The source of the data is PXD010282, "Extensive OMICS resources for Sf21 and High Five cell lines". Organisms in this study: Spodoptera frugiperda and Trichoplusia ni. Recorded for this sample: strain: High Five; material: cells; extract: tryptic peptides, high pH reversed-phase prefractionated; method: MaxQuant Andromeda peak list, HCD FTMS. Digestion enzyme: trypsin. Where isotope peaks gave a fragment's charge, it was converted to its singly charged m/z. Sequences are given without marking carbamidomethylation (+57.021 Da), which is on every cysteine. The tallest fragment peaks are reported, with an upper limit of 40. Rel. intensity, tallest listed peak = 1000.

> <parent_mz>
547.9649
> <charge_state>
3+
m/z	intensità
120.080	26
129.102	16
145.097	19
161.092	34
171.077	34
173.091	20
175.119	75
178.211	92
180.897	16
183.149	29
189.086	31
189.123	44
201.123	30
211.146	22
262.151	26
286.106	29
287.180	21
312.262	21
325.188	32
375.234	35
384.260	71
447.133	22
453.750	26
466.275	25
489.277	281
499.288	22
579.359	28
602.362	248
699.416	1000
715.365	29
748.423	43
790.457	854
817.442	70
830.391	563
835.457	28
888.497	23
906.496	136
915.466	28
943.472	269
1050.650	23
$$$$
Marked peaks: y1 = 175.119; y2 = 262.151; y3 = 375.234; y4 = 489.277; y5 = 602.362; y6 = 699.416; b4 = 384.260; b5 = 499.288; b7 = 715.365; b8 = 830.391; b9 = 943.472; internal IP-CO = 183.149; internal LS = 201.123; internal IP = 211.146; internal PLN = 325.188; internal DSED = 447.133
Call: KGVVDSEDIPLNLSR
Est. probability: 50%
Next best: KGVVDSEDLPLNISR, 50%
The I/L forms fit the peaks equally well.